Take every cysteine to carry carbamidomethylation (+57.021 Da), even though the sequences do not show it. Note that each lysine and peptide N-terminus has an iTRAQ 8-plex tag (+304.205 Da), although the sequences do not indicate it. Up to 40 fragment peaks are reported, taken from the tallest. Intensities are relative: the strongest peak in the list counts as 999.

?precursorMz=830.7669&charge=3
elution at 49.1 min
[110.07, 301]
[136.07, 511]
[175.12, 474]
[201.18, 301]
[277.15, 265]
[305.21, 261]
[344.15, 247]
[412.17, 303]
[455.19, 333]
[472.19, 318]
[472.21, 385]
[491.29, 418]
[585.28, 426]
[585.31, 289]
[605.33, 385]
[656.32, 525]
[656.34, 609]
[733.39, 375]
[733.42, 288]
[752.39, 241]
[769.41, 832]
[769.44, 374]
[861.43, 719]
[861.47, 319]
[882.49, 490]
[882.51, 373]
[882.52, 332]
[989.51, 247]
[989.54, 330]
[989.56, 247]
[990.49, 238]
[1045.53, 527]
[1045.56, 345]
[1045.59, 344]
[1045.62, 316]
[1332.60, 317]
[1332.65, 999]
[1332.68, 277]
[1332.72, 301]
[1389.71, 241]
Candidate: WNQQQLDDLYLIAICHR 0.99
PTMs: only the fixed ones | Error: -0.1 ppm | Share of listed intensity explained: 44% | Cleavages seen: 11 of 16 | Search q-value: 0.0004 | Order not shown by the fragments: L6-D8, I12-I14, C15-H16
Peak labels: immonium H = 110.07 | immonium Y = 136.07 | y(1) = 175.12 | internal-LY = 277.15 | y(3)-NH3 = 455.19 | y(3) = 472.21 | b(1) = 491.29 | b(2) = 605.33 | b(3) = 733.39 | y(6)-NH3 = 752.39 | y(6) = 769.41 | b(4) = 861.47 | y(7) = 882.51 | b(5) = 989.51 | y(8) = 1045.56 | b(8) = 1332.65

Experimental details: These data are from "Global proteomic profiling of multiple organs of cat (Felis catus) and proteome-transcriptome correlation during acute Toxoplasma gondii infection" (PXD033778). Sample origin: Felis catus. Sample conditions: time: 7 days post-infection. Enzyme: trypsin. Which instrument? TripleTOF 5600.